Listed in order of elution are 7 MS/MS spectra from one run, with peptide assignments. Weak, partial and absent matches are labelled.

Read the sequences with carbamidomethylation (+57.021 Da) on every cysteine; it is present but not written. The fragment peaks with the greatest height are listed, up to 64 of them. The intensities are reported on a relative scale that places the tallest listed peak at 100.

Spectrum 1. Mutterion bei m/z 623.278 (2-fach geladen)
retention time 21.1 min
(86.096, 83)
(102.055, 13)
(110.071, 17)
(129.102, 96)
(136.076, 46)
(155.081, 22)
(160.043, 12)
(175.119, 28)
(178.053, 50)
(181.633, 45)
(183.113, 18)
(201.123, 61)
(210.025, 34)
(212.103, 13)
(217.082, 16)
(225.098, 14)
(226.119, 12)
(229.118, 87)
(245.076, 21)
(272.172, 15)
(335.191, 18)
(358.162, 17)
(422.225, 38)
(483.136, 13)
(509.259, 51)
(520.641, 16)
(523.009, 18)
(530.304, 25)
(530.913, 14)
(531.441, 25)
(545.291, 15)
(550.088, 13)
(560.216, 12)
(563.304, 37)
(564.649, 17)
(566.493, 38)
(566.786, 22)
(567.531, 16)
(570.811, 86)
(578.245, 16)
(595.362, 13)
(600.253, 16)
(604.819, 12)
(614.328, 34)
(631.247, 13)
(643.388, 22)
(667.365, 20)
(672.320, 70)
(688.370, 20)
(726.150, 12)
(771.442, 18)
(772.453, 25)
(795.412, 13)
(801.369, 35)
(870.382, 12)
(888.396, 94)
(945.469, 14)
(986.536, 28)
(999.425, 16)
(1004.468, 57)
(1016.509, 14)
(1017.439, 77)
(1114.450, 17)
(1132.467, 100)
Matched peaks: 86.096 is imm L/I | 102.055 is imm E | 129.102 is y(1)-H2O | 136.076 is imm Y | 201.123 is a(2) | 217.082 is internal ES | 229.118 is b(2) | 245.076 is internal DE | 335.191 is y(3) | 358.162 is b(3) | 422.225 is y(4) | 509.259 is y(5) | 672.320 is y(6) | 801.369 is y(7) | 870.382 is y(8)-H2O | 888.396 is y(8) | 999.425 is y(9)-H2O | 1017.439 is y(9) | 1114.450 is y(10)-H2O | 1132.467 is y(10)
Interpretation: IDESEYSSSTK - 99%
PTMs: none | Calculated mass: 1244.5408 Da | Protein's organism: Mus musculus | Precursor neutral mass: 1244.541 Da

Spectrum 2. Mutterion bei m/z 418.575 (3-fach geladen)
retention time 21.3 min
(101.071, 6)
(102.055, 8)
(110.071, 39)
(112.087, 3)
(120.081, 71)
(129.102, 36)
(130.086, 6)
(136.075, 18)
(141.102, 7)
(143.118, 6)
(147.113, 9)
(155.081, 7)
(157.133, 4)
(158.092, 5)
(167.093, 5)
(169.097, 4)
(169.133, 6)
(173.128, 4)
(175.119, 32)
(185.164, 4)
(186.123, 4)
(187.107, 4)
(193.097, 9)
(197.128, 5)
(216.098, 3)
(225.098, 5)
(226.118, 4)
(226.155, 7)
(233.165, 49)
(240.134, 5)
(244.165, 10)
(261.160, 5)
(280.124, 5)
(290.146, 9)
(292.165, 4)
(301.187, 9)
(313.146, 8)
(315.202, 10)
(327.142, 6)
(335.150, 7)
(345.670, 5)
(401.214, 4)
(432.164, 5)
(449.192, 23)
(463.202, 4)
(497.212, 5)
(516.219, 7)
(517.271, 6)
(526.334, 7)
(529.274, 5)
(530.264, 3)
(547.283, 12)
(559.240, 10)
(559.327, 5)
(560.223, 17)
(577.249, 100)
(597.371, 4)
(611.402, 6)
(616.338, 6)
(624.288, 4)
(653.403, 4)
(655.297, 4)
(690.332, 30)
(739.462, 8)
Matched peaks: 102.055 is imm E | 129.102 is y(1)-H2O | 130.086 is y(1)-NH3 | 147.113 is y(1) | 315.202 is y(3)
Interpretation: TPVSEKTPVPAK - 60%
Precursor neutral mass: 1252.703 Da

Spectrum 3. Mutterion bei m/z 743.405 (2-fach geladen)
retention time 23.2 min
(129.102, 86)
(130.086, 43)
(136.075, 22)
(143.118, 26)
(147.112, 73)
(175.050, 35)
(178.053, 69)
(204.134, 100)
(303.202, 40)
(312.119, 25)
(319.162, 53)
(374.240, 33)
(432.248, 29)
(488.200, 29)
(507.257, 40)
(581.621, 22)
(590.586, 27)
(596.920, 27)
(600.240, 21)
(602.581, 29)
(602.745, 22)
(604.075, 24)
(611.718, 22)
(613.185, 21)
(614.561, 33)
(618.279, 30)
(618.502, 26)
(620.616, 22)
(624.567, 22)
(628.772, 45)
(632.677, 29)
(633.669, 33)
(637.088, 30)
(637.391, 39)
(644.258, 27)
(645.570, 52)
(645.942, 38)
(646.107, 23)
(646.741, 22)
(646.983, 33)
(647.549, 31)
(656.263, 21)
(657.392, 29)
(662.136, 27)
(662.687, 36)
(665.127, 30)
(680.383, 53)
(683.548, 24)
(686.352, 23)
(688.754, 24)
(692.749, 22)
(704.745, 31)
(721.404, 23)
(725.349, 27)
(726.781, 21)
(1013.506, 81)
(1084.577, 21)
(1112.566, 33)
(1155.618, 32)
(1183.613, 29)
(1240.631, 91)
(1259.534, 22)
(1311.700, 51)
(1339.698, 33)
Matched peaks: 129.102 is y(1)-H2O | 130.086 is y(1)-NH3 | 147.112 is y(1) | 303.202 is y(3) | 374.240 is y(4) | 507.257 is b(10)++ | 1013.506 is b(10) | 1084.577 is a(11) | 1112.566 is b(11) | 1155.618 is a(12) | 1183.613 is b(12) | 1240.631 is b(13) | 1311.700 is a(14) | 1339.698 is b(14)
Interpretation: TSVGSRPQAEVAGVK - 90%
PTMs: none | Calculated mass: 1484.7947 Da | Protein's organism: Mus musculus | Precursor neutral mass: 1484.795 Da

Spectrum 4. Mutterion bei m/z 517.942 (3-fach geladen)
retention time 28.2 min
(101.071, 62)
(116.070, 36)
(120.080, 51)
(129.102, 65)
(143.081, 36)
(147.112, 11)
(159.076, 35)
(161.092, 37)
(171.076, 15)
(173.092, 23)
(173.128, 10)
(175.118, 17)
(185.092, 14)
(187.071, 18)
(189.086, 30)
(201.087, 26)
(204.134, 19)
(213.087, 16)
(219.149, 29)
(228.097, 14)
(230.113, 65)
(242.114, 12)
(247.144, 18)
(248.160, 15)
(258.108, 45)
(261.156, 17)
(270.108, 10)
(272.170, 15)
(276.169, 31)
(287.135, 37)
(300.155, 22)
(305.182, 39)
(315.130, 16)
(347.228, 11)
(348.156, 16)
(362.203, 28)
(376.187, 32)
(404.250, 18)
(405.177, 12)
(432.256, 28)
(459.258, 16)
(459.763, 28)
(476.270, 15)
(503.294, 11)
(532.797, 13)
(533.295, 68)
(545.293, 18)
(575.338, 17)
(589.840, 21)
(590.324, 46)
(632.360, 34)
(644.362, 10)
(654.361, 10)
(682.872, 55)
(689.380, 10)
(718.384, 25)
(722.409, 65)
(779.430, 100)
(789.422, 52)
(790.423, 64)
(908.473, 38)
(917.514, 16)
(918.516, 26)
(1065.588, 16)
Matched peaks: 101.071 is imm Q | 120.080 is imm F | 161.092 is a(2) | 171.076 is b(2)-H2O | 175.118 is y(1) | 189.086 is b(2) | 228.097 is b(3)-H2O | 276.169 is y(2) | 287.135 is internal AQS | 300.155 is internal GEI | 432.256 is y(4) | 459.258 is y(9)++ | 503.294 is y(5) | 532.797 is y(10)++ | 590.324 is y(6) | 718.384 is y(7) | 789.422 is y(8) | 917.514 is y(9)
Interpretation: STGEIFKAQSAGVTR - 99%
PTMs: none | Calculated mass: 1550.8053 Da | Protein's organism: Mus musculus | Precursor neutral mass: 1550.804 Da

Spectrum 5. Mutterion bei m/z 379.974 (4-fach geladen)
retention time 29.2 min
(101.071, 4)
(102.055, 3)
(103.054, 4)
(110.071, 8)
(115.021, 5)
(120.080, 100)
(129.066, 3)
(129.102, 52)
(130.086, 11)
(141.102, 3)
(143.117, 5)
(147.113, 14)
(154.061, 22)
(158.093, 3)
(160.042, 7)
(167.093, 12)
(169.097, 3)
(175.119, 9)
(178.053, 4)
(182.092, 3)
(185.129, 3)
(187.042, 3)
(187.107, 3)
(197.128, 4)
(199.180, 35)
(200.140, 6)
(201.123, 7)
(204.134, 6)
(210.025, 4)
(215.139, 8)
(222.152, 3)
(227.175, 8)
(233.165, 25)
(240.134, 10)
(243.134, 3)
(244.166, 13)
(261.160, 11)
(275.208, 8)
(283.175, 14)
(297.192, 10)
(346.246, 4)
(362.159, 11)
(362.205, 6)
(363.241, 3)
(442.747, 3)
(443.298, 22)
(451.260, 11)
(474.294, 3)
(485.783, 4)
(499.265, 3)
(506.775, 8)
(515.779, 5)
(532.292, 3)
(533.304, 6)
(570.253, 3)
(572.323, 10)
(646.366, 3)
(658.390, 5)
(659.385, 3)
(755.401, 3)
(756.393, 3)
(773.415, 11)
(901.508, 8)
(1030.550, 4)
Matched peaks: 102.055 is imm E | 120.080 is imm F | 129.102 is y(1)-H2O | 130.086 is y(1)-NH3 | 141.102 is internal PA-CO | 147.113 is y(1) | 169.097 is internal PA | 199.180 is internal LI-CO | 200.140 is internal AK | 215.139 is internal LE-CO | 222.152 is y(4)++ | 227.175 is internal LI | 233.165 is a(2) | 243.134 is internal LE | 261.160 is b(2) | 275.208 is y(2) | 297.192 is internal PAK | 346.246 is y(3) | 442.747 is y(8)-NH3++ | 443.298 is y(4) | 451.260 is y(8)++ | 506.775 is y(9)-H2O++ | 515.779 is y(9)++ | 572.323 is y(10)++ | 658.390 is y(6) | 755.401 is y(7)-H2O | 756.393 is y(7)-NH3 | 773.415 is y(7) | 901.508 is y(8) | 1030.550 is y(9)
Interpretation: FLILEKDNTPAKK - 99%
PTMs: none | Calculated mass: 1515.8661 Da | Protein's organism: Mus musculus | Precursor neutral mass: 1515.867 Da

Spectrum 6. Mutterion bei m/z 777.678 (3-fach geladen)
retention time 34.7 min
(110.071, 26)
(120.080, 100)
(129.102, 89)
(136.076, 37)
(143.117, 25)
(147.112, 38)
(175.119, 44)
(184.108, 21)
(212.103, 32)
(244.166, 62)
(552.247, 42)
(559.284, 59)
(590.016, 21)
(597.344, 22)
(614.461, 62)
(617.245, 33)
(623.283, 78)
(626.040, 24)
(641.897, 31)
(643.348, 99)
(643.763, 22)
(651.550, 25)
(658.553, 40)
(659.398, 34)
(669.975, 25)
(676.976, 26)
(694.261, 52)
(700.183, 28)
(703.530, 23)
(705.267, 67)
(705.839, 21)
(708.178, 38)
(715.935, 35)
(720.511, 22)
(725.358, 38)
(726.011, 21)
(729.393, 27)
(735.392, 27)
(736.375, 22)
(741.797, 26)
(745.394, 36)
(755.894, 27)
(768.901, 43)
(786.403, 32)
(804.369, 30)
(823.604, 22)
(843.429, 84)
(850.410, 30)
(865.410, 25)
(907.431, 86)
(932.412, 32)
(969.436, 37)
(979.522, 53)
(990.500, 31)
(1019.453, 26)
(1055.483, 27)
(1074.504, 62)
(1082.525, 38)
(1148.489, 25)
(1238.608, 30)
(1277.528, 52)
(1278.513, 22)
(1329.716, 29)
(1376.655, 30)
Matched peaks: 120.080 is imm F | 175.119 is y(1) | 552.247 is y(4) | 559.284 is y(5)-CH4SO | 623.283 is y(5) | 729.393 is y(7)-CH4SO | 736.375 is y(6) | 843.429 is y(9)-CH4SO | 850.410 is y(8) | 907.431 is y(9) | 932.412 is b(8) | 990.500 is y(10)-CH4SO | 1019.453 is b(9) | 1148.489 is b(10) | 1277.528 is b(11)
Interpretation: KGWSESEQSEEFGGGIATM[Oxidation]ER - 99%
PTMs: oxidation on M19 | Calculated mass: 2330.0121 Da | Protein's organism: Mus musculus | Precursor neutral mass: 2330.012 Da

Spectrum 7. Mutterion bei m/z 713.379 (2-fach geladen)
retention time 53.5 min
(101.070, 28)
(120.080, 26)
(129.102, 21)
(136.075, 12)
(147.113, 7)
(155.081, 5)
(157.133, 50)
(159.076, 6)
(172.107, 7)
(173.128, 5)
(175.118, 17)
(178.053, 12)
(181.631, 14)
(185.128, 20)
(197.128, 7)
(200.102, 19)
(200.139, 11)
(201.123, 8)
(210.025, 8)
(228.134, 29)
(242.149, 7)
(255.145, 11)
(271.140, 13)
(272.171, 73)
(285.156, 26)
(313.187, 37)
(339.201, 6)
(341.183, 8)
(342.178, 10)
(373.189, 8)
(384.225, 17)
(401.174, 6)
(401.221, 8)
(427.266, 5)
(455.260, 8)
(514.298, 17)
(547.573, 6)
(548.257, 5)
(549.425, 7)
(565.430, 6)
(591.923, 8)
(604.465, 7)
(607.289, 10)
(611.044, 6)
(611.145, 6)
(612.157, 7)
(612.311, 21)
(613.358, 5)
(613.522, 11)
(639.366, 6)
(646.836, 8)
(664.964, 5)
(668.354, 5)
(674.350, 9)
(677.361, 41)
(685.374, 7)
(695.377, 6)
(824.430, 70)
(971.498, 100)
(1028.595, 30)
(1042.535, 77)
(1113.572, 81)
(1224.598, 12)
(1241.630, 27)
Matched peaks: 101.070 is a(2) | 120.080 is imm F | 129.102 is y(1)-H2O | 147.113 is y(1) | 172.107 is a(3) | 200.102 is b(3) | 242.149 is internal GAI | 313.187 is b(4) | 384.225 is b(5) | 1042.535 is y(9) | 1113.572 is y(10)
Interpretation: AGAIASRMSFSSLK - 90%
PTMs: none | Calculated mass: 1424.7446 Da | Protein's organism: Mus musculus | Precursor neutral mass: 1424.743 Da

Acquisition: Sampled organism(s): Mus musculus. Recorded for this sample: material: keratinocytes; genotype: Cre-inducible TurboID-MAP3K1 transgenic. Proteins were proteolysed with trypsin. Precursors were fragmented using HCD; instrument: Orbitrap Eclipse.